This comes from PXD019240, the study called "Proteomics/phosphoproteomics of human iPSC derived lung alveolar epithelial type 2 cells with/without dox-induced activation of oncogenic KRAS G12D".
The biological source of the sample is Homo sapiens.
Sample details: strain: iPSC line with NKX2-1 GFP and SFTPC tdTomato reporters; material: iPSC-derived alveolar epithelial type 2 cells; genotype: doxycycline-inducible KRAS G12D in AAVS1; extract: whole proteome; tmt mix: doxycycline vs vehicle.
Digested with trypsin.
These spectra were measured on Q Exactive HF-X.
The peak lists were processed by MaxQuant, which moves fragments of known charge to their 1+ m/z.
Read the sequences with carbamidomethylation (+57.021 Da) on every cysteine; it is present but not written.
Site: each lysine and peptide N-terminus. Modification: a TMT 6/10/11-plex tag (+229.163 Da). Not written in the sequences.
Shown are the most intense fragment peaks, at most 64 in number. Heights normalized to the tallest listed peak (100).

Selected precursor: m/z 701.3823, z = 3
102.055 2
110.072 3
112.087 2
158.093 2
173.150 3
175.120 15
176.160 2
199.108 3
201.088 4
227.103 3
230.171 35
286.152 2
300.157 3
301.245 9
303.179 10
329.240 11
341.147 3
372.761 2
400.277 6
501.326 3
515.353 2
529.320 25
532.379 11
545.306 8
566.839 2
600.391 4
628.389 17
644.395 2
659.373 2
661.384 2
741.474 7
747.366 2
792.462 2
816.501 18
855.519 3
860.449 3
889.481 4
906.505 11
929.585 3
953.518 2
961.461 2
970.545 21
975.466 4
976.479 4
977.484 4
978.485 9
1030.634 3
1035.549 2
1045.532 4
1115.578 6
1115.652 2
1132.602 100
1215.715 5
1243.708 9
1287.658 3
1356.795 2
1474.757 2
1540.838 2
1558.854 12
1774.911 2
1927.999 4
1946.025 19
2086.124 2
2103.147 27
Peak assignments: 175.120 is y1; 532.379 is y2; 792.462 is y4; 906.505 is y5; 1035.549 is y6; 1132.602 is y7; 1474.757 is y10; 329.240 is b1; 400.277 is b2; 529.320 is b3; 628.389 is b4; 741.474 is b5; 855.519 is b6; 970.545 is b7; 158.093 is y1-NH3; 515.353 is y2-NH3; 644.395 is y3-NH3; 889.481 is y5-NH3; 1115.578 is y7-NH3; 953.518 is b7-NH3; 301.245 is a1; 501.326 is a3; 600.391 is a4; 199.108 is int. PE-CO; 201.088 is int. AE; 227.103 is int. PE; 300.157 is int. AEV; 341.147 is int. PEN; 102.055 is E immonium; 112.087 is R-NH3 immonium; 230.171 is cleaved tag
Suggested sequence: VAEVLNDPENMEKR
Est. probability: 0.99
Calculated monoisotopic mass: 2101.1243 Da
Precursor error: +0.3 ppm
Intensity explained: 64%
Bond coverage: 12 of 13